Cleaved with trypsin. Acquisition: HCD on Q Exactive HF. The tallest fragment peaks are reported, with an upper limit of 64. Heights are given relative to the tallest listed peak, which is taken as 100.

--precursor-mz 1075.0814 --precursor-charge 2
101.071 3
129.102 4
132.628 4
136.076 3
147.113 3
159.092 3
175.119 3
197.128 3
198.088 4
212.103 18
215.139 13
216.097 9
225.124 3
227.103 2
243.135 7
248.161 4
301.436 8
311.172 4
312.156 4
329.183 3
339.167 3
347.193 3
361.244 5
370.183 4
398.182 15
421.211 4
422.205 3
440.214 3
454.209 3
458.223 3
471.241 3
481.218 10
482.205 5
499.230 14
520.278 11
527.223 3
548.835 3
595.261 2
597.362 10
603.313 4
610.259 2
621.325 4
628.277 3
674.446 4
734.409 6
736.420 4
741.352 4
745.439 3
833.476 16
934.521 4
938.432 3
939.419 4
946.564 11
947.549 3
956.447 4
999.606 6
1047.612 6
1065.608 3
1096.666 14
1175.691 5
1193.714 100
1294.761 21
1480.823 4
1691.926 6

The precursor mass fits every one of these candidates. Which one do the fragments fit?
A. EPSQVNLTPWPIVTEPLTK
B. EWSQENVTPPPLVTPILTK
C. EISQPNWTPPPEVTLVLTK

The answer is C, EISQPNWTPPPEVTLVLTK. Match counts for b and y ions: 4 for A, 4 for B and 15 for C.

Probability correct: 99%
Explained peaks: 1193.714 is y11, 1294.761 is y12, 212.103 is internal PN, 398.182 is internal PNW, 1096.666 is y10, 499.230 is internal PNWT, 215.139 is a2, 520.278 is internal PPPEV, 597.362 is y11²⁺, 216.097 is internal SQ, 243.135 is b2, 1691.926 is y15, 999.606 is y9, 361.244 is y3, 1175.691 is y11-H2O, 674.446 is y6, 621.325 is internal PPPEVT, 248.161 is y2, 312.156 is b3-H2O, 956.447 is b8, 939.419 is b8-NH3, 129.102 is y1-H2O, 421.211 is internal PPPE, 198.088 is internal SQ-H2O, 1480.823 is y13, 311.172 is internal ISQ-H2O, 329.183 is internal ISQ, 225.124 is b2-H2O, 938.432 is b8-H2O, 548.835 is y10²⁺, 458.223 is b4, 440.214 is b4-H2O, 147.113 is y1, 101.071 is imm Q, 159.092 is imm W, 227.103 is internal PE